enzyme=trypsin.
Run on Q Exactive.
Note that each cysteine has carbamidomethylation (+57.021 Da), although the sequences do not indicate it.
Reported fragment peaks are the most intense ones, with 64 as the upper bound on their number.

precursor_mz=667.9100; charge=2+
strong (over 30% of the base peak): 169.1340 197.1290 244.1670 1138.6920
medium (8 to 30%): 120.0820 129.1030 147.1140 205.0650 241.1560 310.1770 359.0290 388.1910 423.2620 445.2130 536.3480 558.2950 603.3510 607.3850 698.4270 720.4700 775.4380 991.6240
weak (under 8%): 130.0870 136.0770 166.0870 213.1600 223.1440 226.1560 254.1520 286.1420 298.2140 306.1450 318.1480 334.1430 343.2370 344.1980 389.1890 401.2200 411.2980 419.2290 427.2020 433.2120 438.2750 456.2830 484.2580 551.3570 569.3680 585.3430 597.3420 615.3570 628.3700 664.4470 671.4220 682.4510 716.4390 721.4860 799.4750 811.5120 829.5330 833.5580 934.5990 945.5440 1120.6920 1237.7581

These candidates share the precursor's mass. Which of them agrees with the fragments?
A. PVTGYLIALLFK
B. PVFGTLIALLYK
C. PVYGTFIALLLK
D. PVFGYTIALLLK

B. Compare the matched b and y ions: 4 for A, 16 for B, 4 for C and 8 for D.

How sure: 99%
Fragment assignments:
  120.0820 F immonium
  129.1030 y1-H2O
  130.0870 y1-NH3
  136.0770 Y immonium
  147.1140 y1
  169.1340 a2
  197.1290 b2
  298.2140 internal-LIA
  306.1450 internal-FGT
  310.1770 y2
  344.1980 b3
  401.2200 b4
  411.2980 internal-LIAL
  419.2290 internal-FGTL
  423.2620 y3
  484.2580 b5-H2O
  536.3480 y4
  597.3420 b6-H2O
  607.3850 y5
  615.3570 b6
  720.4700 y6
  799.4750 b8
  833.5580 y7
  934.5990 y8
  991.6240 y9
  1120.6920 y10-H2O
  1138.6920 y10
  1237.7581 y11